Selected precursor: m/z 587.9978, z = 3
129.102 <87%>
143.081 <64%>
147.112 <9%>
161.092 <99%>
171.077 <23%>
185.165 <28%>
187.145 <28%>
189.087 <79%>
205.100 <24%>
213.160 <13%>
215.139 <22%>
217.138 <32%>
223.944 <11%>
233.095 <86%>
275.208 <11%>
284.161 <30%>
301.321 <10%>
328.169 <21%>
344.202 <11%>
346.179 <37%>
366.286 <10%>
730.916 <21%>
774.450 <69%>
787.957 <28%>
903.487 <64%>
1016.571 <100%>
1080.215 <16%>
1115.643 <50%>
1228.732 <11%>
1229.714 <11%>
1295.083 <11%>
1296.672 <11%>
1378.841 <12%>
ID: STLTMIVIEGQGEKKK [99%]
Formula: C76H136N20O25S
Monoisotopic mass: 1760.9706 Da
Bonds covered: 9 of 15
Order taken from the database: S1-T2, T4-M5, G10-K14
Fragment annotation:
* 129.102 = y1-H2O
* 147.112 = y1
* 161.092 = a2
* 171.077 = b2-H2O
* 185.165 = internal-IV-CO
* 187.145 = internal-TL-CO
* 189.087 = b2
* 205.100 = internal-TM-CO
* 213.160 = internal-IV
* 215.139 = internal-TL
* 233.095 = internal-TM
* 275.208 = y2
* 284.161 = b3-H2O
* 328.169 = internal-LTM-H2O
* 344.202 = internal-MIV
* 346.179 = internal-LTM
* 730.916 = y13²⁺
* 774.450 = y7
* 903.487 = y8
* 1016.571 = y9
* 1115.643 = y10
* 1228.732 = y11

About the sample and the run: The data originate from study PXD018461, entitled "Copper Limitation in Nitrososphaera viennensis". Biological source: Nitrososphaera viennensis EN76. Sample details: strain: EN76; material: cells; treatment: copper limitation (TETA chelator); time: 13 days; extract: TRIzol protein extract. The digest was prepared with trypsin. What were the spectra measured on? Q Exactive Plus. Peaks come from MaxQuant's processed lists, in which most multiply charged fragments are given as 1+.